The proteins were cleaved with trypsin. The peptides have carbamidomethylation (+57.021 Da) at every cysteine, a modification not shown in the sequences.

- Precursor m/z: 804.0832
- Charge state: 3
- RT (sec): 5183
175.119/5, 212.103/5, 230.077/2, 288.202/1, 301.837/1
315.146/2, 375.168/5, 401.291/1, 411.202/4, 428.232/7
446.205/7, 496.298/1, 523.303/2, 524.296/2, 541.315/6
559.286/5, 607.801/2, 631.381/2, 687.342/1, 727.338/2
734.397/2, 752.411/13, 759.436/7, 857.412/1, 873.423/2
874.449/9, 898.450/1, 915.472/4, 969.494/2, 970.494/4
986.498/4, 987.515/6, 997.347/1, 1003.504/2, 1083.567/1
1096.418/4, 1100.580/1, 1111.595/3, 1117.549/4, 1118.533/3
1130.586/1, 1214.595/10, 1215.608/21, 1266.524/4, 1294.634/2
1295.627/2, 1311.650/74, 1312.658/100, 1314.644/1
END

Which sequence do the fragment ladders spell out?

The neutral mass of the precursor (m/z 804.0832, 3+) is 2409.228 Da.

y ions read from the C-terminal end; the starting point is water plus a proton (19.018):
y1 175.119: +156.101 = R
y2 288.202: +113.083 = L/I
y3 401.291: +113.089 = L/I
y5 631.381: +230.090 = a gap consistent with E + T, or M + V
y6 759.436: +128.055 = Q
y7 874.449: +115.013 = D
y8 1003.504: +129.055 = E
y9 1117.549: +114.045 = N
y10 1214.595: +97.046 = P
y11 1311.650: +97.055 = P
MH+ exceeds the last y ion by 1098.59, corresponding to an open gap

Here is the b series, read from the N-terminus and starting from a proton (1.007):
b2 315.146: +314.139 = a gap consistent with Q + W
b3 428.232: +113.086 = L/I
b4 541.315: +113.083 = L/I
b6 752.411: +211.096 = a gap consistent with N + P
b7 915.472: +163.061 = Y
b8 986.498: +71.026 = A

The complement of y 1311.650 lies 113.09 from b 986.498: L/I

These steps get as far as <gap 314.139>LL<gap 211.096>YALPPNEDQ<gap 230.090>LLR, leaving the gaps open. Mass does not tell L from I, so L stands for either.

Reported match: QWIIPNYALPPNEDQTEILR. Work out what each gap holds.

- QW: calculated 314.138, observed 314.139
- PN: calculated 211.096, observed 211.096
- TE: calculated 230.090, observed 230.090
Total: 2409.233 Da calculated, 2409.228 Da from the precursor.

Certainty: 0.99
Peaks accounted for: 175.119 = y1 | 288.202 = y2 | 401.291 = y3 | 631.381 = y5 | 759.436 = y6 | 874.449 = y7 | 1003.504 = y8 | 1117.549 = y9 | 559.286 = y9^2 | 1214.595 = y10 | 607.801 = y10^2 | 1311.650 = y11 | 315.146 = b2 | 428.232 = b3 | 541.315 = b4 | 752.411 = b6 | 915.472 = b7 | 986.498 = b8 | 1294.634 = y11-NH3 | 411.202 = b3-NH3 | 523.303 = b4-H2O | 524.296 = b4-NH3 | 734.397 = b6-H2O | 898.450 = b7-NH3 | 969.494 = b8-NH3 | 212.103 = int(PN) | 375.168 = int(PNY) | 446.205 = int(PNYA) | 1295.627 = y11-NH3 isotope | 1312.658 = y11 isotope